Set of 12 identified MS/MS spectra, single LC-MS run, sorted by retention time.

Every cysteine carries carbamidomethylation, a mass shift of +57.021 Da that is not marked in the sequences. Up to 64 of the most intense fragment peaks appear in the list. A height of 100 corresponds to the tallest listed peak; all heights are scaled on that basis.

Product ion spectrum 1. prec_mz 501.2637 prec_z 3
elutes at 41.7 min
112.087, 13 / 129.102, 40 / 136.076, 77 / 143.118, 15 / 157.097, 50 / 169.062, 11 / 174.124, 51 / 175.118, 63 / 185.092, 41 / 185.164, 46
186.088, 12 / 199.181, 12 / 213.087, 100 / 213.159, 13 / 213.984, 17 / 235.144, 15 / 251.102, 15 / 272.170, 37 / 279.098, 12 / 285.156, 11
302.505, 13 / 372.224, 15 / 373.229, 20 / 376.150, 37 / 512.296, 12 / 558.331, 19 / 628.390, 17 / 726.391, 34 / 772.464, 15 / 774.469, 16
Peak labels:
y1 +R: 175.118
y2 +P: 272.170
y5 +VTR: 628.390
b2 +VG: 157.097
b3 +Q: 285.156
y4-NH3: 512.296
y6-NH3: 726.391
a2: 129.102
internal-PD-CO: 185.092
internal-GQ: 186.088
internal-PD: 213.087
internal-DY-CO: 251.102
internal-DY: 279.098
internal-PDY: 376.150
immonium R-NH3: 112.087
immonium Y: 136.076
Matches:
1. VGQPDYVDVTRPR, 0.90
Mods: none
Theoretical neutral mass: 1500.7685 Da
Precursor error: +0.5 ppm
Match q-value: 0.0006
Neutral mass: 1500.769 Da

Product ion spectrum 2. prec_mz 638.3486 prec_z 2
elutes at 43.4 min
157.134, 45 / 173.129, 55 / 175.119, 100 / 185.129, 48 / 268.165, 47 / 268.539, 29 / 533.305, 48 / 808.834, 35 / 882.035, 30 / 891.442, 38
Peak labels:
y1 +R: 175.119
y5: 533.305
y9: 891.442
b2 +AL: 185.129
b3-H2O: 268.165
a2: 157.134
Matches:
1. ALTVTAADGTVTR, 0.90
Mods: none
Theoretical neutral mass: 1274.6830 Da
Precursor error: -0.3 ppm
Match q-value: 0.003
Neutral mass: 1274.683 Da

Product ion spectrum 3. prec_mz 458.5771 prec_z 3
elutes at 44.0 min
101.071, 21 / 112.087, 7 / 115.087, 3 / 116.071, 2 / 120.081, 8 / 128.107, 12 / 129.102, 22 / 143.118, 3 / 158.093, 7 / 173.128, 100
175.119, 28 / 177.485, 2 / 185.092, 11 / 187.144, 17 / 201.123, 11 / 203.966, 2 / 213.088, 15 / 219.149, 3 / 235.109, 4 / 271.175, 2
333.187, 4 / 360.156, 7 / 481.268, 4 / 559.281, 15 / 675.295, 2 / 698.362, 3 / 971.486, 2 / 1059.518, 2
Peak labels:
y1 +R: 175.119
y3 +SA: 333.187
y5 +PE: 559.281
y8^2 +FVR: 481.268
b2 +TV: 201.123
y1-NH3: 158.093
y6-NH3: 698.362
y9-NH3: 1059.518
a2: 173.128
internal-PD-CO: 185.092
internal-PD: 213.088
internal-PDF: 360.156
immonium R-NH3: 112.087
immonium F: 120.081
Matches:
1. TVPDFVRPESAR, 0.90
Mods: none
Theoretical neutral mass: 1372.7099 Da
Precursor error: -0.3 ppm
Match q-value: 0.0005
Protein match: Methionine--tRNA ligase (metG, A0A147EYG1)
Neutral mass: 1372.709 Da

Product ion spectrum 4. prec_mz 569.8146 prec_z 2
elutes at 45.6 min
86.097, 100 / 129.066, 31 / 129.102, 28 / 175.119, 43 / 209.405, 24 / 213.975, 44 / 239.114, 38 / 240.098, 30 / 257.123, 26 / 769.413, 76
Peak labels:
y1 +R: 175.119
y7: 769.413
b2 +QQ: 257.123
b2-H2O: 239.114
b2-NH3: 240.098
immonium L/I: 86.097
Matches:
1. QQLPGITPER, 0.90
Mods: none
Theoretical neutral mass: 1137.6142 Da
Precursor error: +0.4 ppm
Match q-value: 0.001
Neutral mass: 1137.615 Da

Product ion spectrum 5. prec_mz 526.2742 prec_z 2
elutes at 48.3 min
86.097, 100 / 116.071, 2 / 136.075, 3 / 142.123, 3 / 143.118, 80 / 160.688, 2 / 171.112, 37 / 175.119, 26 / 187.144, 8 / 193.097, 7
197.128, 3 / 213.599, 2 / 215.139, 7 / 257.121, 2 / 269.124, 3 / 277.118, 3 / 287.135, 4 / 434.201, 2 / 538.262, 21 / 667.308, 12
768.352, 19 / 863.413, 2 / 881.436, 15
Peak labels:
y1 +R: 175.119
y4 +SFE: 538.262
y5 +E: 667.308
y6 +T: 768.352
y7 +I: 881.436
b2 +AV: 171.112
y2-NH3: 287.135
y3-NH3: 434.201
a2: 143.118
internal-IT-CO: 187.144
internal-IT-H2O: 197.128
internal-IT: 215.139
internal-FE: 277.118
immonium L/I: 86.097
Matches:
1. AVITESFER, 0.99
Mods: none
Theoretical neutral mass: 1050.5346 Da
Precursor error: -0.7 ppm
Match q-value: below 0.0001
Neutral mass: 1050.534 Da

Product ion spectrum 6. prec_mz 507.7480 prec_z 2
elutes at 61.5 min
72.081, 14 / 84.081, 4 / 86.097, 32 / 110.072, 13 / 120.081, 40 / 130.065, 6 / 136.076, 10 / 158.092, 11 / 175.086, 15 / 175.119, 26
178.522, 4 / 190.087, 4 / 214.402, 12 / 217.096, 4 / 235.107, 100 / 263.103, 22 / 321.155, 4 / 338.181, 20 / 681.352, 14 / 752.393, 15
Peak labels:
y1 +R: 175.119
y2 +Y: 338.181
y5 +TIE: 681.352
y6 +A: 752.393
b2 +DF: 263.103
y1-NH3: 158.092
y2-NH3: 321.155
a2: 235.107
immonium L/I: 86.097
immonium F: 120.081
immonium Y: 136.076
Matches:
1. DFATIEYR, 0.99
Mods: none
Theoretical neutral mass: 1013.4818 Da
Precursor error: -0.4 ppm
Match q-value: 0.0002
Neutral mass: 1013.481 Da

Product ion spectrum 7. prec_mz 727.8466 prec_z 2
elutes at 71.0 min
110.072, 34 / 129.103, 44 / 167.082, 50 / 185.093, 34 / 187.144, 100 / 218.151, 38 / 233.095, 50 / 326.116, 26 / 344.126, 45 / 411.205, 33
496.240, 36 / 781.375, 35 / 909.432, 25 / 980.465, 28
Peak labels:
y2 +AK: 218.151
y4 +YD: 496.240
y7 +GLD: 781.375
y9 +GA: 909.432
y10 +A: 980.465
y1-H2O: 129.103
b3-H2O: 344.126
a2: 233.095
Matches:
1. EMTLAGAGLDYDAK, 0.90
Mods: none
Theoretical neutral mass: 1453.6759 Da
Precursor error: +1.9 ppm
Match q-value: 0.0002
Neutral mass: 1453.679 Da

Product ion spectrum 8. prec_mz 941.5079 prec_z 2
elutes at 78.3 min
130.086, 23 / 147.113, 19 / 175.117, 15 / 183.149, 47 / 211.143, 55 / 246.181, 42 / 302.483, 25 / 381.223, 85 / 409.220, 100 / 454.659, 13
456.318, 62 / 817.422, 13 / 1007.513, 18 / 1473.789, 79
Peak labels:
y1 +K: 147.113
y2 +V: 246.181
y4 +PL: 456.318
y14: 1473.789
b4: 409.220
b10: 1007.513
y1-NH3: 130.086
b8-H2O: 817.422
a4: 381.223
internal-PL-CO: 183.149
internal-PL: 211.143
Matches:
1. TGIHPDITTAFGNTPLVK, 0.90
Mods: none
Theoretical neutral mass: 1880.9996 Da
Precursor error: +0.9 ppm
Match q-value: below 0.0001
Neutral mass: 1881.001 Da

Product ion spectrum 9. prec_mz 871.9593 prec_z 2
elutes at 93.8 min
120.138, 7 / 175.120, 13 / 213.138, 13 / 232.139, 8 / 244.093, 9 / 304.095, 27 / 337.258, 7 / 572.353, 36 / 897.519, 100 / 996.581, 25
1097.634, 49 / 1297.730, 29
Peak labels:
y1 +R: 175.120
y2 +G: 232.139
y5 +VQI: 572.353
y8 +PLD: 897.519
y9 +V: 996.581
y10 +T: 1097.634
y12 +SL: 1297.730
b3 +MGD: 304.095
internal-GDA: 244.093
Matches:
1. MGDAASLTVPLDVQIGR, 0.99
Mods: none
Theoretical neutral mass: 1741.9033 Da
Precursor error: +0.4 ppm
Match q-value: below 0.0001
Neutral mass: 1741.904 Da

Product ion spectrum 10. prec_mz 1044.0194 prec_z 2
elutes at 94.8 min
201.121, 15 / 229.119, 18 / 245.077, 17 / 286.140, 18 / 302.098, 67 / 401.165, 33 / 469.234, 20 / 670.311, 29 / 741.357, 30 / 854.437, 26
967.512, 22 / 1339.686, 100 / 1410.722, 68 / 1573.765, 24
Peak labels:
y6: 670.311
y7 +A: 741.357
y8 +L: 854.437
y9 +I: 967.512
y13: 1339.686
y14 +A: 1410.722
y15 +Y: 1573.765
b3 +VGE: 286.140
b4 +D: 401.165
internal-DL-CO: 201.121
internal-DL: 229.119
internal-ED: 245.077
internal-GED: 302.098
Matches:
1. VGEDLYAGTDVILATGSYSR, 0.90
Mods: none
Theoretical neutral mass: 2086.0219 Da
Precursor error: +1.1 ppm
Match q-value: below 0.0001
Neutral mass: 2086.024 Da

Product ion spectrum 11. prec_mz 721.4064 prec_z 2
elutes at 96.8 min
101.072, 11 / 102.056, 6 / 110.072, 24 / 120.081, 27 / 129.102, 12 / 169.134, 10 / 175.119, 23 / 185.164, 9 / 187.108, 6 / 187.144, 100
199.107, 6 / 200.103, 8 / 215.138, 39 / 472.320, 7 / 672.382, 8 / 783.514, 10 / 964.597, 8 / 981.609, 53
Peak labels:
y1 +R: 175.119
y4 +LAL: 472.320
y7 +PTI: 783.514
y9 +PT: 981.609
b2 +TL: 215.138
a2: 187.144
internal-PT: 199.107
Matches:
1. TLMDPTPTILALR, 0.90
Mods: none
Theoretical neutral mass: 1440.8010 Da
Precursor error: -1.9 ppm
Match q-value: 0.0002
Neutral mass: 1440.798 Da

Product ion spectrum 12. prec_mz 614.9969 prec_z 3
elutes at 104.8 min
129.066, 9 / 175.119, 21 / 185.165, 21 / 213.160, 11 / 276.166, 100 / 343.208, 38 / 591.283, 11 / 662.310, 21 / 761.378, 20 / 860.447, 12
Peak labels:
y1 +R: 175.119
y2 +T: 276.166
y6: 662.310
y7 +V: 761.378
y8 +V: 860.447
b2 +LV: 213.160
a2: 185.165
Matches:
1. LVETLEQVAVVAAEDTR, 0.90
Mods: none
Theoretical neutral mass: 1841.9735 Da
Precursor error: -2.5 ppm
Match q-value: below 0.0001
Neutral mass: 1841.969 Da

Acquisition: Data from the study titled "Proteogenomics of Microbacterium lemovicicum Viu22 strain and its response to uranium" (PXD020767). This one is from Microbacterium sp. LEw-1055. The sample: strain: Viu22. Protein digestion was performed with trypsin. Data were collected on Q Exactive HF.